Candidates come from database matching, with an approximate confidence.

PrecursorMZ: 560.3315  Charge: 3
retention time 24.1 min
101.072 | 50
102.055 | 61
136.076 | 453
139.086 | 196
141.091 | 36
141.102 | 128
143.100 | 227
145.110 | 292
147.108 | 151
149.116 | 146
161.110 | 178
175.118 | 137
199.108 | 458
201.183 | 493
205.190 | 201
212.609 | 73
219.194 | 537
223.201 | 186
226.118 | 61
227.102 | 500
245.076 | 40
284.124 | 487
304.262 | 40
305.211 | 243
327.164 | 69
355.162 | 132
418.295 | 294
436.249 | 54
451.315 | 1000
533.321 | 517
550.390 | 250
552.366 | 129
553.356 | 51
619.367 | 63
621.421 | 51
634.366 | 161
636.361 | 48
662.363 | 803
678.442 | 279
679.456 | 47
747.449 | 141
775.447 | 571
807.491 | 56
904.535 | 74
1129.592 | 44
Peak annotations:
- y1+, 451.315
- y2+, 550.390
- y3+, 621.421
- y4+, 678.442
- y5+, 807.491
- y6+, 904.535
- b1+, 418.295
- b2+, 533.321
- b3+, 662.363
- b4+, 775.447
- b8+, 1129.592
- a3+, 634.366
- a4+, 747.449
- int PE-CO, 199.108
- int PE, 227.102
- int DE, 245.076
- int PEG, 284.124
- int PEGA, 355.162
- immonium E, 102.055
- tag ion, 305.211
Best match: (+304.21)-IDELPEGAVK(+304.21) (prob. 0.99)
Mods: an iTRAQ 8-plex tag on the N-terminus and an iTRAQ 8-plex tag on K10; Molecular formula: C61[13C]14H127N17[15N]2O23; Calculated monoisotopic mass: 1677.9763 Da; Explained intensity: 60%; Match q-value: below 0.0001; Measured neutral mass: 1677.973 Da; Order taken from the database: none

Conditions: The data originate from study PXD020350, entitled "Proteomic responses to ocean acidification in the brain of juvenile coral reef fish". Sample species: Acanthochromis polyacanthus. Conditions of this sample: material: whole brain; time: juvenile, 5 weeks old; extract: protein, tryptic peptides, SCX fractionated; mixed channels: control and elevated CO2 (short-term, long-term, inter-generational) for sensitive and tolerant parental phenotypes. The digest was prepared with trypsin. Instrument used: Q Exactive HF.